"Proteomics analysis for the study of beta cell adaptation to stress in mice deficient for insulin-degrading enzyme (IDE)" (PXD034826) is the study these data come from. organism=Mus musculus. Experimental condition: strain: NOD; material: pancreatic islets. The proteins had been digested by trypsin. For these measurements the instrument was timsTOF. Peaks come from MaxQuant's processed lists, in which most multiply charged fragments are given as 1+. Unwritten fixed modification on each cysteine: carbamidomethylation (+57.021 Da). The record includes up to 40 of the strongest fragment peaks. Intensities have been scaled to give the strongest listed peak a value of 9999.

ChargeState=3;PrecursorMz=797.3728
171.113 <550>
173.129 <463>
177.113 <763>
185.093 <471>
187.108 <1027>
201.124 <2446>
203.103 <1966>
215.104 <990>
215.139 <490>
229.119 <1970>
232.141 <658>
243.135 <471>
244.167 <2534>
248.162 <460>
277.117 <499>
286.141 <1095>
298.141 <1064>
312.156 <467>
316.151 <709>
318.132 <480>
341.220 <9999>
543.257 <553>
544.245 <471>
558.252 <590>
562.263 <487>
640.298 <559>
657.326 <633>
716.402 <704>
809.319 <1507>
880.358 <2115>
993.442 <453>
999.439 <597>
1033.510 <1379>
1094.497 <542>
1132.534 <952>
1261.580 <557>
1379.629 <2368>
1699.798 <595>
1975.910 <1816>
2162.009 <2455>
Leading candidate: VESVFETLVEDSPEEESTLTK and a sodium ion in place of a proton (+21.982 Da), position not fixed by the fragments (40%)
Neutral mass: 2389.097 Da
Explained peaks: y19 = 2162.01; a2 = 201.12; b2 = 229.12; y17 = 1975.91; y9 = 1033.51; b3-H2O = 298.14; b3 = 316.15; y15 = 1699.80; internal EST = 318.13; y2 = 248.16